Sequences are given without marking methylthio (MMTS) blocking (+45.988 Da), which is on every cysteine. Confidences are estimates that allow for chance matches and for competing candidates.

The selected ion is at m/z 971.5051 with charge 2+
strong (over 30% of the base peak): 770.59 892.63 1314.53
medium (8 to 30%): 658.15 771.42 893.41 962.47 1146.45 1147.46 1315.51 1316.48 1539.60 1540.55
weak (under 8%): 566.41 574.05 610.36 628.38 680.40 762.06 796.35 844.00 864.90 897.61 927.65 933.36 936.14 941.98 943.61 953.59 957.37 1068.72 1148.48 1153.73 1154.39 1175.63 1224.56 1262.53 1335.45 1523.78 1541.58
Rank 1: ASPFPQPAPQQLNFFPR [99%]
Chemical formula: C92H132N24O23 | Monoisotopic mass: 1940.9897 Da | Mass error: +3.1 ppm | Matched intensity: 79% | Backbone bonds with an ion: 9 of 16 | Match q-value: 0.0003 | Protein match: Cuticular protein (BEMITA_LOCUS6401, A0A9P0CE24) | Residues: 365-381 | Organism: Bemisia tabaci
Marked peaks: 566.41 is y4; 610.36 is b6-H2O; 628.38 is b6; 658.15 is y11++; 680.40 is y5; 770.59 is y13++; 796.35 is b8; 844.00 is y14++; 892.63 is y15++; 936.14 is y16++; 962.47 is parent-H2O++; 1146.45 is y9; 1147.46 is y9 isotope; 1262.53 is b12; 1314.53 is y11; 1315.51 is y11 isotope; 1523.78 is b14; 1539.60 is y13; 1540.55 is y13 isotope

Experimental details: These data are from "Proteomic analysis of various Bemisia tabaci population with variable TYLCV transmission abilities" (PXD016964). This sample is of Bemisia tabaci origin. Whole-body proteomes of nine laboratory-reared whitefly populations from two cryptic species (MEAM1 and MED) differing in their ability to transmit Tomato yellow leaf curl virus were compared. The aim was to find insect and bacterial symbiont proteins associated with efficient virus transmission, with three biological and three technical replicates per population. Peptides were produced with trypsin as the protease. Mass spectrometer used: LTQ Orbitrap Velos. Fragment m/z values are accurate only to about 0.5.